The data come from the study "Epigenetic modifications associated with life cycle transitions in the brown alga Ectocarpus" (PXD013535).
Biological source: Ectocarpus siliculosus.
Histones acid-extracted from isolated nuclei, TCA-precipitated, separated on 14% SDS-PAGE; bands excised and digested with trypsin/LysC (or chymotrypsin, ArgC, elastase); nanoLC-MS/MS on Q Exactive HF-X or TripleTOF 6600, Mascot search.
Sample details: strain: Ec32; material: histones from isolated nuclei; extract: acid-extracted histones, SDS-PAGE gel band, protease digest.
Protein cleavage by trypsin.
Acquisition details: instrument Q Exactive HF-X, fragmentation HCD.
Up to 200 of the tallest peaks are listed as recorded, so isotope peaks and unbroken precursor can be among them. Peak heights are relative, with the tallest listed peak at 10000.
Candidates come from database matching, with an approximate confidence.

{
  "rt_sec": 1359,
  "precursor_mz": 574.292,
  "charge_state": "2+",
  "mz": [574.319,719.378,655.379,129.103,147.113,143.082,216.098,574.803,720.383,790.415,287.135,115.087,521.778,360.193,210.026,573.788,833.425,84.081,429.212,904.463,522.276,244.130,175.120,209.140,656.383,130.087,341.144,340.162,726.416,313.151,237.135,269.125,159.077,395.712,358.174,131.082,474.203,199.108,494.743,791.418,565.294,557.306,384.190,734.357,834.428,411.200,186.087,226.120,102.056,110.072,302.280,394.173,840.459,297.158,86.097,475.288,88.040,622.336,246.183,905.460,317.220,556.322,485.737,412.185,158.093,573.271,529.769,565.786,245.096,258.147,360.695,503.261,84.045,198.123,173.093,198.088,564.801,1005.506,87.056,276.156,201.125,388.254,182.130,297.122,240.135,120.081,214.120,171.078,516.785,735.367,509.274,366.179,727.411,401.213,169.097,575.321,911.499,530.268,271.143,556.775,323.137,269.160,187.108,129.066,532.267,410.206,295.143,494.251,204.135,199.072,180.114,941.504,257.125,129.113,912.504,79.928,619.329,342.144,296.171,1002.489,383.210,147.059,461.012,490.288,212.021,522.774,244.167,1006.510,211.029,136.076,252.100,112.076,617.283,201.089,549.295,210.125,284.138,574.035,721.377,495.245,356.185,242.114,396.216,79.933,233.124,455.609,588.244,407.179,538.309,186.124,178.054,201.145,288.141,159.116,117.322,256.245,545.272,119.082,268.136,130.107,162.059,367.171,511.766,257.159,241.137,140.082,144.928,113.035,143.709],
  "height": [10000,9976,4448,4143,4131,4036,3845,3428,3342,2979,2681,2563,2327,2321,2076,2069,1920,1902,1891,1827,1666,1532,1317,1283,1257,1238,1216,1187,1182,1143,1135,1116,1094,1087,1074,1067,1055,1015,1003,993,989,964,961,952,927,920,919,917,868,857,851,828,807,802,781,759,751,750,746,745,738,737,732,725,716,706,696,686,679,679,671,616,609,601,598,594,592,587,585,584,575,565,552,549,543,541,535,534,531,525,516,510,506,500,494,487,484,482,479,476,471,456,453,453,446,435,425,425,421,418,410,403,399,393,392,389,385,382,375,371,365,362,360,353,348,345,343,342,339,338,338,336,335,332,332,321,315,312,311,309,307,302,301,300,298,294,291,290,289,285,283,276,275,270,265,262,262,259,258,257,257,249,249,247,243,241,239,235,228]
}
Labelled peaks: 719.38 y7; 655.38 y7-CH4SO; 129.10 y1-H2O; 147.11 y1; 143.08 b2; 216.10 internal TN; 720.38 y7 isotope; 790.42 y8; 287.14 internal ATN; 115.09 a2; 360.19 y7^2+; 84.08 imm. K-NH3; 429.21 b5; 904.46 y9; 244.13 b3; 656.38 y7-CH4SO isotope; 130.09 y1-NH3; 341.14 b4-NH3; 340.16 b4-H2O; 726.42 y8-CH4SO; 269.13 internal ATN-H2O; 159.08 internal SA; 395.71 y8^2+; 358.17 b4; 131.08 internal SA-CO; 474.20 internal PM[Oxidation]SAA; 494.74 y10-NH3^2+; 791.42 y8 isotope; 565.29 precursor-H2O^2+; 384.19 internal TNAP; 411.20 b5-H2O; 186.09 internal NA; 226.12 b3-H2O; 840.46 y9-CH4SO; 475.29 y5; 246.18 y2; 905.46 y9 isotope; 317.22 y3; 412.19 b5-NH3; 158.09 internal NA-CO; 573.27 internal PM[Oxidation]SAAV; 529.77 y11-H2O^2+; 565.79 precursor-NH3^2+; 245.10 internal PM[Oxidation]; 360.70 y7^2+ isotope; 503.26 y10^2+; 173.09 internal AT; 198.09 internal TN-H2O; 1005.51 y10; 87.06 imm. N; 388.25 y4; 401.21 a5; 169.10 internal AP; 530.27 y11-H2O^2+ isotope; 494.25 y10-H2O^2+; 941.50 y10-CH4SO; 342.14 b4-NH3 isotope; 1006.51 y10 isotope; 495.25 y10-NH3^2+ isotope; 396.22 y8^2+ isotope; 288.14 internal ATN isotope; 130.11 y1-H2O isotope
Possible sequences: {"AATNAPM[Oxidation]SAAVK": "secure"}
Chemical formula: C47H82N14O17S | Theoretical neutral mass: 1146.5703 Da | Intensity explained: 55% | Backbone bonds with an ion: 9 of 11 | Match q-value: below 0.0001 | Organism: Ectocarpus siliculosus | Order not shown by the fragments: P6-M7